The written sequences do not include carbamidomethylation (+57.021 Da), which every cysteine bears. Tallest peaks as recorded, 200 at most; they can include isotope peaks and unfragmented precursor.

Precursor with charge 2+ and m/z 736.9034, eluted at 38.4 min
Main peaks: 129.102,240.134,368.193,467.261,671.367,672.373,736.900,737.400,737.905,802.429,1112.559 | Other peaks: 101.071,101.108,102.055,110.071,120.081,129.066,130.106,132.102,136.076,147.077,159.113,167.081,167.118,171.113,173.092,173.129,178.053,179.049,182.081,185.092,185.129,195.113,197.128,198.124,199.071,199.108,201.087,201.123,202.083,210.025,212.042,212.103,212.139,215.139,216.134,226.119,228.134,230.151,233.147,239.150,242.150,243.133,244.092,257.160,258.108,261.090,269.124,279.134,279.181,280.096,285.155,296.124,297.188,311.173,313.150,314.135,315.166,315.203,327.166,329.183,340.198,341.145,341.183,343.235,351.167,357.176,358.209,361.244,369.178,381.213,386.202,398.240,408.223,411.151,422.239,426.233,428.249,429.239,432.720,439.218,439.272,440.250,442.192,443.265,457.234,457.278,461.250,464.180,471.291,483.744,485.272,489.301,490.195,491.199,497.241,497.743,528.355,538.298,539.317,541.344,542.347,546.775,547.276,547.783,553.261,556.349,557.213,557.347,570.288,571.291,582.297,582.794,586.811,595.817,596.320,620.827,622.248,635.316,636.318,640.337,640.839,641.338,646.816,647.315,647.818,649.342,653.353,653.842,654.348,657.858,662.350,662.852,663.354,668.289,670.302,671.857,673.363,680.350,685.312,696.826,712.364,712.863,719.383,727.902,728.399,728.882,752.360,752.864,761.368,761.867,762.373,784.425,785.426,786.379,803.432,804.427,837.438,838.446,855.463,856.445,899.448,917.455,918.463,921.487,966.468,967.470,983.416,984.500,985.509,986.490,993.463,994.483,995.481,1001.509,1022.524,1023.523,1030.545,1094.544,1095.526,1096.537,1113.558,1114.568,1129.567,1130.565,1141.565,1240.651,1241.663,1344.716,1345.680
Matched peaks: y1+ = 132.10, y2+ = 233.15, y3+ = 361.24, y4+ = 489.30, y7+ = 802.43, y8+ = 917.46, y9+ = 1030.55, y12+ = 1344.72, b2+ = 216.13, b3+ = 315.20, b4+ = 443.27, b5+ = 556.35, b6+ = 671.37, b8+ = 855.46, b9+ = 984.50, b10+ = 1112.56, b11+ = 1240.65, b11++ = 620.83, y2-H2O+ = 215.14, y3-H2O+ = 343.24, y4-H2O+ = 471.29, y7-H2O+ = 784.43, y8-H2O+ = 899.45, y10-NH3+ = 1141.57, b2-H2O+ = 198.12, b2-NH3+ = 199.11, b3-H2O+ = 297.19, b4-NH3+ = 426.23, b5-NH3+ = 539.32, b6-H2O+ = 653.35, b8-H2O+ = 837.44, b9-H2O++ = 483.74, b10-H2O+ = 1094.54, b10-NH3+ = 1095.53, b12-H2O++ = 662.35, a1+ = 101.11, prec-H2O++ = 727.90, prec-NH3++ = 728.40, prec++ = 736.90, int. PSE-H2O = 296.12, int. PSE = 314.14, int. SVQ = 315.17, int. QKT-H2O = 340.20, int. QID = 357.18, int. QKT = 358.21, int. EQK-H2O = 368.19, int. EQK = 386.20, int. SVQI = 428.25, int. PSEQ = 442.19, int. PSEQK = 570.29, Q immonium = 101.07, E immonium = 102.06, b5+ M+1 = 557.35, int. PSEQK M+1 = 571.29, b12-H2O++ M+1 = 662.85, b12-H2O++ M+2 = 663.35, b6+ M+1 = 672.37, prec++ M+1 = 737.40, prec++ M+2 = 737.91, y7-H2O+ M+1 = 785.43, y7+ M+1 = 803.43, b8-H2O+ M+1 = 838.45, y8+ M+1 = 918.46, b9+ M+1 = 985.51, b10-NH3+ M+1 = 1096.54, b10+ M+1 = 1113.56, b10+ M+2 = 1114.57, b11+ M+1 = 1241.66
Candidate peptides: {"KSVQIDPSEQKTL": "99%"}
Formula: C63H109N17O23
Theoretical neutral mass: 1471.7882 Da
Explained intensity: 47%
Bonds covered: 11 of 12
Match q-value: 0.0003
Measured neutral mass: 1471.792 Da

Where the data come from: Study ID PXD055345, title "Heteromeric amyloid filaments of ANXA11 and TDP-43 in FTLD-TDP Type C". The sample derives from Homo sapiens. Conditions of this sample: material: prefrontal cortex, sarkosyl-insoluble filament extract; clinical group: FTLD-TDP type C; extract: sarkosyl-insoluble, chymotrypsin digest; fraction: 1. Proteins were subjected to digestion with chymotrypsin. Tandem mass spectra were obtained on Q Exactive Plus by means of HCD fragmentation.